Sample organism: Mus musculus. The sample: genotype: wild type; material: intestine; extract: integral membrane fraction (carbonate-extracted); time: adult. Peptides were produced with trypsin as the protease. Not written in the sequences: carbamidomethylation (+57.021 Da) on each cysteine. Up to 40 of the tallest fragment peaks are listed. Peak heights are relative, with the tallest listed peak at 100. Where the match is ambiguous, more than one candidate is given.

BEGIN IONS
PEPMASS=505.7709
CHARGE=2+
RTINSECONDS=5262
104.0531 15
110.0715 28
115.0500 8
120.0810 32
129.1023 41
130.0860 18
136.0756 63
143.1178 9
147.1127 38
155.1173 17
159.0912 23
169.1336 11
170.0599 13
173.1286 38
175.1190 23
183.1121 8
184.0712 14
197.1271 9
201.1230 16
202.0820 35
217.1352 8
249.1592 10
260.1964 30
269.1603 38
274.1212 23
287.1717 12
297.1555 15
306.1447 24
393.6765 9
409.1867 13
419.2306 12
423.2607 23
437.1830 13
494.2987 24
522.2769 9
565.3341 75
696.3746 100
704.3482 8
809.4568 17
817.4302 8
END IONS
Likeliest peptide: GGSLMAAYLK
Confidence: 99%
Competing matches: nothing close
Modified residues: none
Monoisotopic mass: 1009.5267 Da
Intensity explained: 70%
Bonds covered: 8 of 9
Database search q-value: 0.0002
Neutral mass: 1009.527 Da
Residues whose order the peaks leave open: none
Fragment matches:
imm M: 104.0531
b2: 115.0500
y1-H2O: 129.1023
y1-NH3: 130.0860
imm Y: 136.0756
y1: 147.1127
internal-SL-CO: 173.1286
internal-SL-H2O: 183.1121
b3-H2O: 184.0712
internal-SL: 201.1230
b3: 202.0820
y2: 260.1964
internal-MAA: 274.1212
b4-H2O: 297.1555
internal-AAY: 306.1447
internal-AAYL: 419.2306
y3: 423.2607
internal-MAAY: 437.1830
y4: 494.2987
y5: 565.3341
y6: 696.3746
y7: 809.4568